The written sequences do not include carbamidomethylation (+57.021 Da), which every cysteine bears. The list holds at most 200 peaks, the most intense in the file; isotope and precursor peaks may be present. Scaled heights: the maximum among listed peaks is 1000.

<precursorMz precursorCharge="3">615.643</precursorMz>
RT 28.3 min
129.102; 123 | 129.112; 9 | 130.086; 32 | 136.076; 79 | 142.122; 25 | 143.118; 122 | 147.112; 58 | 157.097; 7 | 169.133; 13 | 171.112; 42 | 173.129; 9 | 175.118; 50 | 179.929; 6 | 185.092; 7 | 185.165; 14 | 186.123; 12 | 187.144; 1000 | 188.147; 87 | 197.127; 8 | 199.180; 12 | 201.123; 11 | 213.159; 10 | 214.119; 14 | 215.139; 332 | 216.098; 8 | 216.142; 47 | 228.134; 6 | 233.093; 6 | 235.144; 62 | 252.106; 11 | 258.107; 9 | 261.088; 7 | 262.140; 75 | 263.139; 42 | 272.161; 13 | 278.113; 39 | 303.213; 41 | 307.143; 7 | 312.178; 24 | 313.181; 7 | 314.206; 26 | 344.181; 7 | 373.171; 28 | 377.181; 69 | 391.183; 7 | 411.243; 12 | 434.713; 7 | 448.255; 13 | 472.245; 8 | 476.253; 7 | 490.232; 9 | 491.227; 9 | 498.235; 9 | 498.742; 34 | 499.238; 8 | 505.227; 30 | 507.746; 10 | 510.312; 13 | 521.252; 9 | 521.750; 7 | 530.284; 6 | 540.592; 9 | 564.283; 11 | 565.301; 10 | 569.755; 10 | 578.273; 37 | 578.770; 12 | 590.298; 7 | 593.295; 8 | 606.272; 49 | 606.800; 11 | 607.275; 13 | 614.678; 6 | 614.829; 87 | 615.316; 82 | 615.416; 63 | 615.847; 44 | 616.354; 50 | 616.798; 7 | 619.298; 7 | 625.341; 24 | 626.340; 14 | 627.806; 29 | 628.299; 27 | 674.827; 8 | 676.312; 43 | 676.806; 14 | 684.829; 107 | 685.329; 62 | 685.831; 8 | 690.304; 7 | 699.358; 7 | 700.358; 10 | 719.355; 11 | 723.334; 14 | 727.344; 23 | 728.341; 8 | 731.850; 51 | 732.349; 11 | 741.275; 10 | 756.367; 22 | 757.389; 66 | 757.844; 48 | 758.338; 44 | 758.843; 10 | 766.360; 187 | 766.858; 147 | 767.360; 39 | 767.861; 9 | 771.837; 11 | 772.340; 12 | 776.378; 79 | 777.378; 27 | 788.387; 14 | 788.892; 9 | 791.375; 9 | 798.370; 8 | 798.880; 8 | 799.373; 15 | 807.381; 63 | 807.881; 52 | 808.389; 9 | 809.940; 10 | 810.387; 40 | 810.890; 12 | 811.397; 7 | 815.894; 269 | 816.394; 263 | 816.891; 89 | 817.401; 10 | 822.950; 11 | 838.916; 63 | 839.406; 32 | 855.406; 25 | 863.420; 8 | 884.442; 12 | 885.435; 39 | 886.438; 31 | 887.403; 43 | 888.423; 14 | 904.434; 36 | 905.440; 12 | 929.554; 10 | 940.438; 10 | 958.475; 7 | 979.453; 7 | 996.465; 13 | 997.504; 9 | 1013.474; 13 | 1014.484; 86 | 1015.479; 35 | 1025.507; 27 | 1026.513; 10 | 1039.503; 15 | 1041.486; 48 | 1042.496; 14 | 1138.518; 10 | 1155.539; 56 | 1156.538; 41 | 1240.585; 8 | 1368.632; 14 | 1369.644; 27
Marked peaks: 129.102 (y1-H2O), 130.086 (y1-NH3), 136.076 (imm(Y)), 143.118 (int(GL-CO)), 147.112 (y1), 171.112 (int(GL)), 185.165 (int(IV-CO)), 186.123 (int(NV-CO)), 187.144 (a2), 188.147 (a2 iso1), 197.127 (b2-H2O), 213.159 (int(IV)), 214.119 (int(NV)), 215.139 (b2), 216.098 (int(TN)), 216.142 (b2 iso1), 235.144 (int(VY-CO)), 252.106 (int(NH)), 262.140 (y2), 263.139 (int(VY)), 272.161 (int(GLT)), 278.113 (int(YN)), 314.206 (b3), 373.171 (y3-H2O), 377.181 (int(VYN)), 391.183 (y3), 476.253 (int(VYNV)), 491.227 (int(YNVN)), 505.227 (y4), 521.252 (y9^2+), 521.750 (y9^2+ iso1), 569.755 (y10-NH3^2+), 578.273 (y10^2+), 578.770 (y10^2+ iso1), 606.272 (y5), 607.275 (y5 iso1), 619.298 (y11-NH3^2+), 627.806 (y11^2+), 676.312 (y12-NH3^2+), 684.829 (y12^2+), 685.329 (y12^2+ iso1), 685.831 (y12^2+ iso2), 719.355 (y6), 757.844 (y13-NH3^2+), 766.360 (y13^2+), 766.858 (y13^2+ iso1), 767.360 (y13^2+ iso2), 767.861 (y13^2+ iso3), 776.378 (y7), 777.378 (y7 iso1), 807.381 (y14-NH3^2+), 807.881 (y14-NH3^2+ iso1), 808.389 (y14-NH3^2+ iso2), 815.894 (y14^2+), 816.394 (y14^2+ iso1), 816.891 (y14^2+ iso2), 887.403 (y8-NH3), 904.434 (y8), 905.440 (y8 iso1), 1041.486 (y9), 1042.496 (y9 iso1), 1138.518 (y10-NH3), 1155.539 (y10), 1156.538 (y10 iso1)
Best candidate: TIVYNVNHQGLTNEDK (confidence 99%)
PTMs: none | Intensity explained: 70% | Bond coverage: 14 of 15 | Observed mass: 1843.907 Da

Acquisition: Cleavage enzyme: trypsin.